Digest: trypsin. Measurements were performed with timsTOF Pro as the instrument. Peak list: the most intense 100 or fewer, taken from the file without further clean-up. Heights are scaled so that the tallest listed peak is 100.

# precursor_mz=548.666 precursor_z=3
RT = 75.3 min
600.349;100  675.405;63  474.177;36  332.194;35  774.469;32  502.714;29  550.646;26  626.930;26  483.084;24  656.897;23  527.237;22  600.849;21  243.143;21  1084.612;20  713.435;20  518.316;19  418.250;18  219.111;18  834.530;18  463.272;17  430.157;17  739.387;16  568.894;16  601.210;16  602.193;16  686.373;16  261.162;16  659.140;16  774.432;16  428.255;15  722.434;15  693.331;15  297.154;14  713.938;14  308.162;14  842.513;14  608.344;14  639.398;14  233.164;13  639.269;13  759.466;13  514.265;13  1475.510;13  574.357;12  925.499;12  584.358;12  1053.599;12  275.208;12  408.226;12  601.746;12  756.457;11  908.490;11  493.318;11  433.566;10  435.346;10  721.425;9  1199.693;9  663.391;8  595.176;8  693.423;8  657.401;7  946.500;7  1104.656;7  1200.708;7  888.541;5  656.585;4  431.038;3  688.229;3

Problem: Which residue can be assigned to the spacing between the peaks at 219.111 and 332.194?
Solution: With a residue mass of 113.084, leucine or isoleucine (L/I) matches the gap of 113.083.

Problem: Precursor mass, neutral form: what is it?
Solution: 1642.976 Da, calculated as (m/z − 1.00728) × 3.

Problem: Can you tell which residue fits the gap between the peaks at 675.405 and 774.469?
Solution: Difference 99.064, in line with valine (V) (residue mass 99.068).

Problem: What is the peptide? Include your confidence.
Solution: AFLLPSQLVTIADKK
Conf.: 99%

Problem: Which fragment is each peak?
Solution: [(275.21, "y2"), (574.36, "y5"), (675.41, "y6"), (774.47, "y7"), (1199.69, "y11"), (600.35, "y11++"), (656.90, "y12++"), (713.44, "y13++"), (219.11, "b2"), (332.19, "b3"), (756.46, "y7-H2O"), (1084.61, "y10-H2O"), (1053.60, "b10-NH3"), (600.85, "y11++ M+1"), (657.40, "y12++ M+1"), (713.94, "y13++ M+1")]

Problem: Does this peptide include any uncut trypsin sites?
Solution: n = 1; after K14.

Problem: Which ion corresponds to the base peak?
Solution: The ion y11++ gives the peak at m/z 600.349; it corresponds to the last 11 residues (PSQLVTIADKK), charge 2+.